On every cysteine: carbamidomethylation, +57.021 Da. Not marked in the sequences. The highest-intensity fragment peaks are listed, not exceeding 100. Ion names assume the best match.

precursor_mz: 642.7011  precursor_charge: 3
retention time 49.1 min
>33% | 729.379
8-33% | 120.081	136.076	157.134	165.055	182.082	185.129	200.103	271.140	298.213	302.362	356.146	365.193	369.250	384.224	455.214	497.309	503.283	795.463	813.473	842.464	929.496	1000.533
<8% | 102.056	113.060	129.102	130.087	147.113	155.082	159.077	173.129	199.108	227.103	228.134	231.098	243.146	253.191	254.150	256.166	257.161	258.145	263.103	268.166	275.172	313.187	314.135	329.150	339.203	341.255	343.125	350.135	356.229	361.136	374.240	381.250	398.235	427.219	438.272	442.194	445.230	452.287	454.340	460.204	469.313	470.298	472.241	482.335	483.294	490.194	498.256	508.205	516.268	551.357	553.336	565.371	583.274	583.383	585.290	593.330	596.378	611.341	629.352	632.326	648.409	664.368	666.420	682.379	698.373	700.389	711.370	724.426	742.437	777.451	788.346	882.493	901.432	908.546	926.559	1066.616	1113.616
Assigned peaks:
y1 +K 147.113
y2 +Q 275.172
y3 +V 374.240
y4 +E 503.283
y5 +E 632.326
y6 +P 729.379
y6++ 365.193
y7 +L 842.464
y8 +S 929.496
y9 +A 1000.533
y10 +L 1113.616
b2 +LA 185.129
b3 +L 298.213
b4 +A 369.250
b5 +L 482.335
b6 +T 583.383
b8 +TE 813.473
b9 +L 926.559
y1-H2O 129.102
y1-NH3 130.087
y2-H2O 257.161
y2-NH3 258.145
y3-H2O 356.229
y6-H2O 711.370
b6-H2O 565.371
b7-H2O 666.420
b8-H2O 795.463
b9-H2O 908.546
b11-H2O 1066.616
a2 157.134
a4 341.255
a5 454.340
int(AS) 159.077
int(PE-CO) 199.108
int(PE) 227.103
int(VQ) 228.134
int(TE) 231.098
int(ALA) 256.166
int(PEE) 356.146
int(SLPE) 427.219
int(LTTE) 445.230
int(PEEV) 455.214
int(PEEVQ) 583.274
imm. E 102.056
Likeliest peptide: LALALTTELASLPEEVQK (firm)
Formula: C86H148N20O29
Theoretical neutral mass: 1925.0721 Da
Precursor mass error: +4.9 ppm
Backbone bonds with an ion: 15 of 17
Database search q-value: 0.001
Neutral mass: 1925.081 Da

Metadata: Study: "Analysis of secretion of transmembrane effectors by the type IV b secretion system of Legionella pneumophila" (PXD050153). Sample species: Legionella pneumophila. Enzyme used for proteolysis: trypsin. Instrument: Q Exactive (fragmentation by HCD).